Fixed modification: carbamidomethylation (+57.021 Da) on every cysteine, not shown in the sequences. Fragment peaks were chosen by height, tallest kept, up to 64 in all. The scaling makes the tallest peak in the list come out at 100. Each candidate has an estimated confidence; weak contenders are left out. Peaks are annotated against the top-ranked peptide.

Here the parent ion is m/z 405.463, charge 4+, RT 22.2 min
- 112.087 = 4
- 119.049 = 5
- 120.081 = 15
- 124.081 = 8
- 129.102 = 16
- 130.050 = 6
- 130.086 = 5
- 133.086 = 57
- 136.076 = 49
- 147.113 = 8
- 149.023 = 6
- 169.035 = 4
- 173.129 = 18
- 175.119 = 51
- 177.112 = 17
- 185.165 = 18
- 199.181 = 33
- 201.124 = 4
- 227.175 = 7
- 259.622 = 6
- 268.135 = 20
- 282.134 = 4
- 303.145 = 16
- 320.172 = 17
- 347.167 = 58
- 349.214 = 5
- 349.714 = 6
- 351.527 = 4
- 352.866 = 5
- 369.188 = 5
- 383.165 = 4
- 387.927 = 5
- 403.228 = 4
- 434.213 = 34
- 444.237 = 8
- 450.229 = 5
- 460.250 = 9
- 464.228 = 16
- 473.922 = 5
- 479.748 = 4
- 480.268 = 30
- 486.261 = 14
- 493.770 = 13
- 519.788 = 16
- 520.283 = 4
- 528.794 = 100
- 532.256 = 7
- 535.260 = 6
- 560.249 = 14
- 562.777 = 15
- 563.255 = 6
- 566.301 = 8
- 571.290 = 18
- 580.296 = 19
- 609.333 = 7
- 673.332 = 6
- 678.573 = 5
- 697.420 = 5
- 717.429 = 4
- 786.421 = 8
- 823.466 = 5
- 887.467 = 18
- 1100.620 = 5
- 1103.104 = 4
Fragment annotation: 175.119 -> y1 | 347.167 -> y3 | 460.250 -> y4 | 480.268 -> y8^2+ | 528.794 -> y9^2+ | 352.866 -> y9^3+ | 320.172 -> b2 | 434.213 -> b3 | 563.255 -> b4 | 282.134 -> b4^2+ | 580.296 -> b9^2+ | 571.290 -> y5-18 | 519.788 -> y9-18^2+ | 520.283 -> y9-17^2+ | 303.145 -> b2-17 | 450.229 -> b7-18^2+ | 535.260 -> a4 | 112.087 -> immonium R-17 | 136.076 -> immonium Y
Potential peptides:
- YRNEPTRLEIGDR	firm, 99%
Modifications: none
Chemical formula: C68H111N23O23
Cleavages seen: 7 of 12
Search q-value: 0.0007
Measured neutral mass: 1617.823 Da

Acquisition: Taxon: Cupriavidus necator H16. Sample conditions: strain: H16 (DSM 428); genome: GCA_000009285.2; material: whole cells; setting: chemostat steady state; medium: minimal medium, ammonium limitation (fructose carbon source); dilution rate: 0.25 per hour. Proteins were cut into peptides with trypsin. The fragmentation method was HCD, and the measurements were made on Q Exactive HF.